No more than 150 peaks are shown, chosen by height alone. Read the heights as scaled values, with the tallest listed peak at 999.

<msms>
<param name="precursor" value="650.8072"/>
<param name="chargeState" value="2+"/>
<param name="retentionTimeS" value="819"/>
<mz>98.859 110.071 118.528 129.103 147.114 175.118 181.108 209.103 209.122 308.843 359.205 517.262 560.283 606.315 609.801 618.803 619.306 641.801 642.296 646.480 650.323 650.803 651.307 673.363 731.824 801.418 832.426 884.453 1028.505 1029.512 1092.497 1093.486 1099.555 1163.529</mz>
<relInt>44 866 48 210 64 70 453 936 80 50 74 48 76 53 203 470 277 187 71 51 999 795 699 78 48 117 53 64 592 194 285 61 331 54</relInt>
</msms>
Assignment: HAGSM(ox)GAISNPSR
Posterior probability: 0.99
Modified residues: oxidation on M5
Molecular formula: C51H85N19O19S
Theoretical neutral mass: 1299.5990 Da
Backbone bonds with an ion: 7 of 12
Observed mass: 1299.600 Da
Fragment annotation:
110.07,H immonium
175.12,y1
181.11,a2
209.10,b2
359.21,y3
560.28,y5
618.80,precursor-CH4SO 2+
619.31,precursor-CH4SO 2+ iso1
641.80,precursor-H2O 2+
650.80,precursor 2+
651.31,precursor 2+ iso1
673.36,y6
801.42,y8
884.45,y9-CH4SO
1028.51,y11-CH4SO
1029.51,y11-CH4SO iso1
1092.50,y11
1163.53,y12

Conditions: Proteins co-extracted from frozen feces (Qiagen AllPrep, APP buffer precipitation); 1 µg run into one SDS gel band, in-gel reduction, alkylation and trypsin digestion; nanoLC-MS/MS with a 120 min gradient on a Q Exactive HF, data-dependent top-10. Recorded for this sample: organism: human gut metagenome; material: feces; clinical group: healthy; extract: protein fraction from sequential DNA/RNA/protein extraction, in-gel tryptic digest. Digestion enzyme: trypsin. Instrument for these spectra: Q Exactive HF.